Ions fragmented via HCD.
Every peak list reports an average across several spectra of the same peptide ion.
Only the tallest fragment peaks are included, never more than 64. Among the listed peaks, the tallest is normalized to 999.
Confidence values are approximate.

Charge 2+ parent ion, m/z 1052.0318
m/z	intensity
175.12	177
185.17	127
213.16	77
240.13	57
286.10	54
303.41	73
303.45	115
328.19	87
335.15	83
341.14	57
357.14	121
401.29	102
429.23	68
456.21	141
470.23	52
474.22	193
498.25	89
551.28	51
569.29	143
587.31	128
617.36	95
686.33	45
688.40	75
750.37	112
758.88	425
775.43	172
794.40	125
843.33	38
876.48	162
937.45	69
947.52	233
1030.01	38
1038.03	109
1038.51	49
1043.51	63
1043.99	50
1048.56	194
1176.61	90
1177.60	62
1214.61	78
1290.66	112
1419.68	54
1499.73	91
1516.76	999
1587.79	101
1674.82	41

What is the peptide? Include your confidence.
* VIDTSAPENQTATSATDLLR 0.99

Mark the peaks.
175.12 → y1
185.17 → a2
213.16 → b2
328.19 → b3
341.14 → int. PEN
401.29 → y3
429.23 → b4
498.25 → b5-H2O
569.29 → b6-H2O
587.31 → b6
617.36 → y5
688.40 → y6
750.37 → y14-NH3^2
758.88 → y14^2
775.43 → y7
794.40 → y15^2
876.48 → y8
937.45 → y18-NH3^2
947.52 → y9
1043.51 → precursor-NH3^2
1043.99 → precursor-NH3^2 iso1
1048.56 → y10
1176.61 → y11
1177.60 → y11 iso1
1290.66 → y12
1499.73 → y14-NH3
1516.76 → y14
1674.82 → y16

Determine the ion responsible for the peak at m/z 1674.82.
At m/z 1674.82 the ion is y16, which denotes the last 16 residues (SAPENQTATSATDLLR), charge 1+.

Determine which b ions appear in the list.
b2, b3, b4 and b6.